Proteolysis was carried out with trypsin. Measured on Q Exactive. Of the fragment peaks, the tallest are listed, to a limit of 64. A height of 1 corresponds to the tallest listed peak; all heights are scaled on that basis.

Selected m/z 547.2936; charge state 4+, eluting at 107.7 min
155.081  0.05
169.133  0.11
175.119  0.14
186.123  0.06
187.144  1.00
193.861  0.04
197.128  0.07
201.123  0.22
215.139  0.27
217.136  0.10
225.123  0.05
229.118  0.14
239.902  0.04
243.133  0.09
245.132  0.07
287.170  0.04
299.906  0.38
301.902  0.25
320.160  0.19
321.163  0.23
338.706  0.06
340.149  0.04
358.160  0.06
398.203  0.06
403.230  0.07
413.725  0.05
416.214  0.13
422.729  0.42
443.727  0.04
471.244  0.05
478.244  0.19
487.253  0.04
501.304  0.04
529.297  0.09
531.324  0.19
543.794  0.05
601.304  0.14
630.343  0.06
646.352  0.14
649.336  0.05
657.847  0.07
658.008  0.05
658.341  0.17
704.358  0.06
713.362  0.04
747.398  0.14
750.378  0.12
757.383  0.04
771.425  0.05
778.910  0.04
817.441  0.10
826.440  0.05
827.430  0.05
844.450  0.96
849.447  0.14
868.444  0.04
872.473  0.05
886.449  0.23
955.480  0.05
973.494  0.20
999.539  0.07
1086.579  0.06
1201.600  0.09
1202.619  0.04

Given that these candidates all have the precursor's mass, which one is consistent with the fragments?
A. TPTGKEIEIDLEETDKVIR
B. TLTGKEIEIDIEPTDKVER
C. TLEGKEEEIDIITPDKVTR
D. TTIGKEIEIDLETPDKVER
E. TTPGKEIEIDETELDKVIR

It's B: TLTGKEIEIDIEPTDKVER. Matched b and y ions stand at 2 for A, 20 for B, 5 for C, 17 for D and 2 for E.

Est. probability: 99%
Peak assignments:
a2: 187.144
y7: 844.450
y7++: 422.729
b2: 215.139
ID-CO internal: 201.123
y8: 973.494
y8-H2O++: 478.244
y4: 531.324
y10++: 601.304
y1: 175.119
y5: 646.352
ID internal: 229.118
y6: 747.398
TGKE internal: 416.214
y10: 1201.600
EI internal: 243.133
y11++: 657.847
b2-H2O: 197.128
y3: 403.230
GK internal: 186.123
EID internal: 358.160
b6: 630.343
y9: 1086.579
b8: 872.473
y11-NH3++: 649.336
y7-NH3: 827.430
y7-H2O: 826.440
y8-H2O: 955.480
IEID internal: 471.244
y17+++: 658.008
y7-H2O++: 413.725
EI-H2O internal: 225.123
y9++: 543.794
TGK internal: 287.170
EID-H2O internal: 340.149
b5: 501.304
y8++: 487.253
y13++: 778.910
y12-H2O++: 713.362